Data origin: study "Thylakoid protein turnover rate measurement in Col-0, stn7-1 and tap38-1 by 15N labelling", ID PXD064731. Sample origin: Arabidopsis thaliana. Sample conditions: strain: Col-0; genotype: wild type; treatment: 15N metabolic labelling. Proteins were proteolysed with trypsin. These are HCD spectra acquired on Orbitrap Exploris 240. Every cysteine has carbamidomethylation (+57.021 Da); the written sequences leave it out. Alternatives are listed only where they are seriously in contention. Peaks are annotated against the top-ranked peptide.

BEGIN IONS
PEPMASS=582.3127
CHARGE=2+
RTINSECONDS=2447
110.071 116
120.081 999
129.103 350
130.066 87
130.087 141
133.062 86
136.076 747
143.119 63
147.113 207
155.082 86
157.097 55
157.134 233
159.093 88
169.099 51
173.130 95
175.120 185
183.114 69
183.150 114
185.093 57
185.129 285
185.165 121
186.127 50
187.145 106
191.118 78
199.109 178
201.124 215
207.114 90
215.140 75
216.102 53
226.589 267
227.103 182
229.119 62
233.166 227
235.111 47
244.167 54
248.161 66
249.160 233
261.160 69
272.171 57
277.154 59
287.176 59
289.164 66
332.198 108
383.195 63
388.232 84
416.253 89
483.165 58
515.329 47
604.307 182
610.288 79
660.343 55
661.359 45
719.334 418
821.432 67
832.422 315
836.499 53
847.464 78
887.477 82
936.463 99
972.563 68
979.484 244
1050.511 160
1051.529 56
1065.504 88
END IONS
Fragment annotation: imm F at 120.08 | y7 at 719.33 | y8 at 832.42 | b2 at 185.13 | y9 at 979.48 | a2 at 157.13 | y1 at 175.12 | y6 at 604.31 | b3 at 332.20 | y4 at 388.23 | b6 at 661.36
Leading candidate: IAFLDTDAAAR (0.99)
Monoisotopic mass: 1162.5982 Da | Intensity explained: 34% | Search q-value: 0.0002 | From protein: Glycerol-3-phosphate dehydrogenase SDP6, mitochondrial (SDP6, Q9SS48) | Species: Arabidopsis thaliana | Order not fixed by the main ion series: I1-A2